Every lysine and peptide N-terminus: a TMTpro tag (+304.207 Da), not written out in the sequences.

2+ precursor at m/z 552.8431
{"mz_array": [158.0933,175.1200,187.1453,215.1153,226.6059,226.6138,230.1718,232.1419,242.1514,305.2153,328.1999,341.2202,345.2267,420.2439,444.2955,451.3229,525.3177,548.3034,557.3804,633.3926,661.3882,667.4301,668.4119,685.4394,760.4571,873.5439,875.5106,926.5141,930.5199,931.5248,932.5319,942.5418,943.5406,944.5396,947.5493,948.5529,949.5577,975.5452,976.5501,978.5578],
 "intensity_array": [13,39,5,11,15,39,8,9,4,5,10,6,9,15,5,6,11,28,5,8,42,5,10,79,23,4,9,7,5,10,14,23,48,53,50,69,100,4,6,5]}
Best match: DQLVLGR
Conf.: 99%
Molecular formula: C42[13C]7H86N12[15N]2O14; Theoretical neutral mass: 1103.6623 Da; Precursor error: +8.4 ppm; Matched intensity: 39%; Observed mass: 1103.672 Da
Assignments: 158.0933 [y1-NH3], 175.1200 [y1], 215.1153 [y2-NH3], 232.1419 [y2], 305.2153 [tag ion], 328.1999 [y3-NH3], 341.2202 [internal-QLV], 345.2267 [y3], 420.2439 [b1], 444.2955 [y4], 548.3034 [b2], 557.3804 [y5], 633.3926 [a3], 661.3882 [b3], 668.4119 [y6-NH3], 685.4394 [y6], 760.4571 [b4], 873.5439 [b5]

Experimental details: The origin of the sample is Mus musculus. The sample: run type: fraction series; material: neocortex; fraction: basic pH fraction 64. The digestion used trypsin. Acquired on Orbitrap Exploris 480 with HCD.